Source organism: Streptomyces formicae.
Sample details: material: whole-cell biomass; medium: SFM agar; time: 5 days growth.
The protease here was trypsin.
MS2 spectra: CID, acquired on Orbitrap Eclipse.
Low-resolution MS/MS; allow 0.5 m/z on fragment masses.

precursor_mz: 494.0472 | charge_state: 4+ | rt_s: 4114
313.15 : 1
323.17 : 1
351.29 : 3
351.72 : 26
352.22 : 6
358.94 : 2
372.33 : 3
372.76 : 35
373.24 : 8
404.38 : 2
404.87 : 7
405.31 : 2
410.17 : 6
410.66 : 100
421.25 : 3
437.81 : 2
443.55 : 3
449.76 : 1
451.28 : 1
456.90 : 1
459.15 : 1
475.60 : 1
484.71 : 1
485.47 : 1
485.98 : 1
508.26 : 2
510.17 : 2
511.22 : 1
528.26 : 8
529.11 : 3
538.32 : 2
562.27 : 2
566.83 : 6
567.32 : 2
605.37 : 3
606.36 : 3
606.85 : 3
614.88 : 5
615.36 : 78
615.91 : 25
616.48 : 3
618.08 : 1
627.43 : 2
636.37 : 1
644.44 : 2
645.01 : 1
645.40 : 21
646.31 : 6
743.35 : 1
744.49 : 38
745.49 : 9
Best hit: [TMTpro]-LLNVPGGTTNPPGK[TMTpro] (almost certain, 99%)
Mods: a TMTpro tag on the N-terminus and a TMTpro tag on K14 | Elemental formula: C76[13C]14H151N19[15N]4O25 | Theoretical neutral mass: 1972.1603 Da | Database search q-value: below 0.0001 | Source protein: Alkaline serine exoprotease A (KY5_5185, A0A291QFG7) | Residues the ladder does not order: L1-N3, G6-N10, P12-K14
Fragment annotation: 615.36 y10 2+; 744.49 b4; 372.76 b4 2+; 351.72 y4 2+; 645.40 b3; 745.49 b4 iso1; 646.31 b3 iso1; 566.83 y9 2+; 605.37 y3